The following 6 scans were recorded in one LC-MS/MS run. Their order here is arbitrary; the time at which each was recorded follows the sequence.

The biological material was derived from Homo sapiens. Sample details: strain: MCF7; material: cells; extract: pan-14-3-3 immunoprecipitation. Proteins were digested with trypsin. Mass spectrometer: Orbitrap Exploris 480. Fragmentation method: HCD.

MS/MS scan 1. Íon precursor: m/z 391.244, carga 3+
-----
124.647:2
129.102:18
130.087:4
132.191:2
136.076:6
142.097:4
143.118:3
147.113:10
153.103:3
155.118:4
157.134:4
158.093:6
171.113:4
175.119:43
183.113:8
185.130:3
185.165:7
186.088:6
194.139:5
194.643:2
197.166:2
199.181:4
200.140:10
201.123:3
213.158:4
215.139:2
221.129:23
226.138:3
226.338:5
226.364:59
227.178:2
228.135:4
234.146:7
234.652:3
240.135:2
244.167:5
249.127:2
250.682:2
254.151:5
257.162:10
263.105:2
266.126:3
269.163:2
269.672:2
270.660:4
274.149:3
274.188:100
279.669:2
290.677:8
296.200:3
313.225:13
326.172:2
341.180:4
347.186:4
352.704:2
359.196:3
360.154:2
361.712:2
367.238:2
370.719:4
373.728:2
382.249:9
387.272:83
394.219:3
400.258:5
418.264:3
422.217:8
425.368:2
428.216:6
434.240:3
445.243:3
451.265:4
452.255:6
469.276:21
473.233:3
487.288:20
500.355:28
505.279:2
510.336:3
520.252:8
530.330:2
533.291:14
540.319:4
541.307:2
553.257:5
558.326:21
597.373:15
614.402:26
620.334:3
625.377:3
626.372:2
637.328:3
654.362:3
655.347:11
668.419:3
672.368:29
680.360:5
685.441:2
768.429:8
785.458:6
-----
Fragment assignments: {"y(1)": 175.119, "y(2)": 274.188, "y(3)": 387.272, "y(3)++": 194.139, "y(4)": 500.355, "y(4)++": 250.682, "y(5)": 614.402, "y(6)": 685.441, "b(2)": 200.140, "b(3)": 313.225, "b(4)": 400.258, "b(5)": 487.288, "b(6)": 558.326, "b(6)++": 279.669, "b(7)": 672.368, "b(8)": 785.458, "y(1)-NH3": 158.093, "y(2)-NH3": 257.162, "y(5)-NH3": 597.373, "b(2)-NH3": 183.113, "b(3)-NH3": 296.200, "b(4)-H2O": 382.249, "b(5)-H2O": 469.276, "b(6)-H2O": 540.319, "b(6)-H2O++": 270.660, "b(7)-H2O": 654.362, "b(7)-NH3": 655.347, "b(8)-NH3": 768.429, "a(6)": 530.330, "AI-CO internal": 157.134, "AI internal": 185.130, "LV-CO internal": 185.165, "AN internal": 186.088, "LL-CO internal": 199.181, "IS internal": 201.123, "LV internal": 213.158, "LL internal": 227.178, "NL internal": 228.135, "AISS internal": 359.196, "SSAN internal": 360.154, "y(3)++ isotope": 194.643}
ID: KAISSANLLVR
Estimated confidence: 99%
RT: 26.4 min

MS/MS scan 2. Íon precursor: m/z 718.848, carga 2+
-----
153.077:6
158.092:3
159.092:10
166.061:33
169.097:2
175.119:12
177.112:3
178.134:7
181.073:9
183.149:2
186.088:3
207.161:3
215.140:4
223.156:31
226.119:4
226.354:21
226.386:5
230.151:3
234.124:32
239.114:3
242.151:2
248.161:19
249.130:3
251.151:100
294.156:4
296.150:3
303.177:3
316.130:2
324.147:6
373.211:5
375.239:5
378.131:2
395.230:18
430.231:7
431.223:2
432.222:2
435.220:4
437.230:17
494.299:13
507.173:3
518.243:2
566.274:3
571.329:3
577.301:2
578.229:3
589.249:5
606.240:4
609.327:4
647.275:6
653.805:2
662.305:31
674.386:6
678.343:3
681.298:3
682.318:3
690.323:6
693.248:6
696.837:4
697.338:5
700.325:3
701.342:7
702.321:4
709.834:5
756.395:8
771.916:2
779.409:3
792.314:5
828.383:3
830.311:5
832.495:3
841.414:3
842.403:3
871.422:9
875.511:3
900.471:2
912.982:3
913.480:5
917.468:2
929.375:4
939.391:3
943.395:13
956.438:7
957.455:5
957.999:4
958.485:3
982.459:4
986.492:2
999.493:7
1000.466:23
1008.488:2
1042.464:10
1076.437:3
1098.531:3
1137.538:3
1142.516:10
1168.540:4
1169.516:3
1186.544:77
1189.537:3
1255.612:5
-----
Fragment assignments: {"y(2)": 248.161, "y(3)": 395.230, "y(4)": 494.299, "y(5)": 609.327, "y(6)": 756.395, "y(7)": 871.422, "y(8)": 1000.466, "y(9)": 1186.544, "y(10)++": 662.305, "b(2)": 251.151, "b(3)": 437.230, "b(4)": 566.274, "b(5)": 681.298, "b(7)": 943.395, "b(8)": 1042.464, "b(9)": 1189.537, "y(2)-H2O": 230.151, "y(8)-H2O": 982.459, "y(9)-H2O": 1168.540, "y(9)-NH3": 1169.516, "a(2)": 223.156, "HW-CO internal": 296.150, "WE internal": 316.130, "HW internal": 324.147, "DFD internal": 378.131, "EDFD internal": 507.173, "WEDF internal": 578.229, "W immonium": 159.092}
ID: LHWEDFDVFTK
Estimated confidence: 99%
RT: 67.6 min

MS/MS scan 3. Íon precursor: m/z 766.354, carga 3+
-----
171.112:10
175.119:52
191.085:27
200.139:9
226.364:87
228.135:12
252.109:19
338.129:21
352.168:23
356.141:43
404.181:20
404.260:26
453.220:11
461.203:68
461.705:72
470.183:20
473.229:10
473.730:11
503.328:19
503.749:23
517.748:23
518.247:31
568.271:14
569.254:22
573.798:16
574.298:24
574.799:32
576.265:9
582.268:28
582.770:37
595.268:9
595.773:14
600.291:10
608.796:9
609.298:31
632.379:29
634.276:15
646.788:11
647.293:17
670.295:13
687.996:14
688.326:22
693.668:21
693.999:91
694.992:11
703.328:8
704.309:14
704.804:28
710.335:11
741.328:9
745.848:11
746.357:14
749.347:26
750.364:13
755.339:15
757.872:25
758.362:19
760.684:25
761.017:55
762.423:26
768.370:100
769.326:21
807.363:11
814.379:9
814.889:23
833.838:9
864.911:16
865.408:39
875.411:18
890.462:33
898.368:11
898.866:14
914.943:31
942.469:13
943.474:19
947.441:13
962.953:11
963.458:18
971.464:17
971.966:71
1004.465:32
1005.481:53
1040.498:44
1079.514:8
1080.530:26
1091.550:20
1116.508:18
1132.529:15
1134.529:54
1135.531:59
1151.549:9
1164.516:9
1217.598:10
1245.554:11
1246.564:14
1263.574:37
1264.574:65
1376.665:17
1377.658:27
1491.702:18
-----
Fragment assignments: {"y(1)": 175.119, "y(3)": 404.260, "y(4)": 503.328, "y(5)": 632.379, "y(7)": 890.462, "y(8)": 1005.481, "y(9)": 1134.529, "y(10)": 1263.574, "y(11)": 1376.665, "y(12)++": 745.848, "y(13)++": 814.379, "y(14)++": 864.911, "y(16)++": 971.464, "y(17)+++": 693.668, "b(3)": 356.141, "b(4)": 470.183, "b(5)": 569.254, "b(6)": 670.295, "b(7)": 807.363, "b(7)++": 404.181, "b(8)++": 461.203, "b(9)++": 517.748, "b(10)++": 582.268, "b(11)++": 646.788, "b(12)++": 704.309, "y(9)-H2O": 1116.508, "y(10)-H2O": 1245.554, "y(10)-NH3": 1246.564, "y(16)-NH3++": 962.953, "b(3)-H2O": 338.129, "a(2)": 191.085, "p-NH3+++": 760.684, "b(8)++ isotope": 461.705, "b(10)++ isotope": 582.770, "b(11)++ isotope": 647.293, "y(12)++ isotope": 746.357, "p-NH3+++ isotope": 761.017, "y(16)-NH3++ isotope": 963.458, "y(9) isotope": 1135.531, "y(11) isotope": 1377.658}
ID: SMHNVTHNLEEDEEEVTKR
Estimated confidence: 99%
RT: 27.7 min

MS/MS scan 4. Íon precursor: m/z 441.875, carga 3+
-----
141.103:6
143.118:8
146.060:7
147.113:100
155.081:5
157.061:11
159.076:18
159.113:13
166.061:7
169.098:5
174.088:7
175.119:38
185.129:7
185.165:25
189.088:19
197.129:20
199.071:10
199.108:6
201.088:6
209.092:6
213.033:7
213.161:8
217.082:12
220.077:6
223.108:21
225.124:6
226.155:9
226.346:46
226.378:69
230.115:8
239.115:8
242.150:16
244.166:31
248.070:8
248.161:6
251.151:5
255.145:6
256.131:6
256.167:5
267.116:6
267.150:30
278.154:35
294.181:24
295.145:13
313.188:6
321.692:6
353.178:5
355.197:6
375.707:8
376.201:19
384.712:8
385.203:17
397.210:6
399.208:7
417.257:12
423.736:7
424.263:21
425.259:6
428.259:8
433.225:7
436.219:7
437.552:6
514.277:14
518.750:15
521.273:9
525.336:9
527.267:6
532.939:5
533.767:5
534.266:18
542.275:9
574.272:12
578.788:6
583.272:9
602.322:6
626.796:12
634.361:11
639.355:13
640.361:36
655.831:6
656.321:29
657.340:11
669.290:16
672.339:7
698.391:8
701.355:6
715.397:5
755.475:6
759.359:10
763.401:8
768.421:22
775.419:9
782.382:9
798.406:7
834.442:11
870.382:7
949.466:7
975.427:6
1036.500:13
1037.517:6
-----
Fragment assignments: {"y(1)": 147.113, "y(2)": 278.154, "y(4)": 521.273, "y(5)": 634.361, "y(6)": 763.401, "y(7)": 834.442, "y(8)": 949.466, "y(9)": 1036.500, "y(9)++": 518.750, "y(10)++": 583.272, "y(11)++": 626.796, "b(2)": 159.076, "y(10)-H2O++": 574.272}
ID: ASESDAEIKDMK
Estimated confidence: 99%
RT: 15.1 min

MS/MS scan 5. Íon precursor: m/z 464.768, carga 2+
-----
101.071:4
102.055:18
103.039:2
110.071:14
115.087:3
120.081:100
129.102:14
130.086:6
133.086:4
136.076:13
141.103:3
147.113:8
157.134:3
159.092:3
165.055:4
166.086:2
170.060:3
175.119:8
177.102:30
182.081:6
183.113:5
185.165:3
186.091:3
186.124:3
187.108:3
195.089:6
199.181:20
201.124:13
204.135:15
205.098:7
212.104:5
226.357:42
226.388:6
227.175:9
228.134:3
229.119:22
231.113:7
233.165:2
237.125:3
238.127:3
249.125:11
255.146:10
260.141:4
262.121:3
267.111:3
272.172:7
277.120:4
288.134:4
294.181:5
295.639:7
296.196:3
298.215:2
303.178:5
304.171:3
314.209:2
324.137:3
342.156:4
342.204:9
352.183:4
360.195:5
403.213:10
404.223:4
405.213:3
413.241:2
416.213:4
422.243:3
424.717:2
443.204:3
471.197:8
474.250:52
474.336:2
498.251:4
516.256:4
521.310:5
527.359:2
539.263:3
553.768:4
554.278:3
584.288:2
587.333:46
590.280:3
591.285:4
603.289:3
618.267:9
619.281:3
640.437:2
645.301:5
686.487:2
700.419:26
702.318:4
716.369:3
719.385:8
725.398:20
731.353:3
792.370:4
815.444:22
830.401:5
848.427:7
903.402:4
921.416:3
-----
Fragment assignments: {"y(1)": 175.119, "y(2)": 272.172, "y(3)": 403.213, "y(4)": 474.250, "y(5)": 587.333, "y(6)": 700.419, "y(7)": 815.444, "b(2)": 229.119, "b(3)": 342.204, "y(2)-NH3": 255.146, "a(2)": 201.124, "a(3)": 314.209, "ILA internal": 298.215, "DILA internal": 413.241}
ID: LDILAMPR
Estimated confidence: 99%
Likely co-fragmented peptide: GFGFVQFK [z=2] - y(1) 147.113, b(2) 205.098, b(3) 262.121, y(2) 294.181, y(3) 422.243, y(4) 521.310, y(6) 725.398
RT: 56.3 min

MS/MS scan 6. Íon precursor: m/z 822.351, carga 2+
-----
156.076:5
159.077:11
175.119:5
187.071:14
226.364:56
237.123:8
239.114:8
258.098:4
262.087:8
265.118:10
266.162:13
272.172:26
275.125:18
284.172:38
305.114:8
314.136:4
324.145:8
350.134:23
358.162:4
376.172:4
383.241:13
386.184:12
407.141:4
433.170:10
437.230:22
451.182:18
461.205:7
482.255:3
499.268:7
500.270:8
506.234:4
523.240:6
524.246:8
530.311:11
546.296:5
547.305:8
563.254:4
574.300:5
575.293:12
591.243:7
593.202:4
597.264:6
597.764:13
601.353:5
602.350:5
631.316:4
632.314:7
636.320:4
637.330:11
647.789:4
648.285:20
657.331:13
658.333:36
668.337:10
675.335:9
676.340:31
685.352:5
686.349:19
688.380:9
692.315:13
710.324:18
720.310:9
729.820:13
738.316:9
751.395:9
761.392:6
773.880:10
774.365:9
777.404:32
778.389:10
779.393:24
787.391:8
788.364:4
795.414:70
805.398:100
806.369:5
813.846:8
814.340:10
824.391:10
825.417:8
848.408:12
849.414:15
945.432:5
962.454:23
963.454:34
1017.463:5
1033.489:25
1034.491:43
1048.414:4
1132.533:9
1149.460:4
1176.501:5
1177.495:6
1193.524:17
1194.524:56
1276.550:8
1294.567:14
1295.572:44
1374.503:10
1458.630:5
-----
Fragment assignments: {"y(2)": 284.172, "y(3)": 383.241, "y(4)": 530.311, "y(5)": 601.353, "y(6)": 688.380, "y(7)": 848.408, "y(8)": 962.454, "y(9)": 1033.489, "y(10)": 1193.524, "y(10)++": 597.264, "y(11)": 1294.567, "y(11)++": 647.789, "b(2)": 187.071, "b(3)": 350.134, "b(4)": 451.182, "y(2)-H2O": 266.162, "y(8)-NH3": 945.432, "y(10)-NH3": 1176.501, "y(11)-H2O": 1276.550, "y(12)-H2O++": 720.310, "b(4)-H2O": 433.170, "b(5)-H2O": 593.202, "a(2)": 159.077, "p-NH3++": 813.846, "y(10)-NH3 isotope": 1177.495}
ID: DAYTC(cam)ANC(cam)SAFVHK
Estimated confidence: 99%
RT: 29.1 min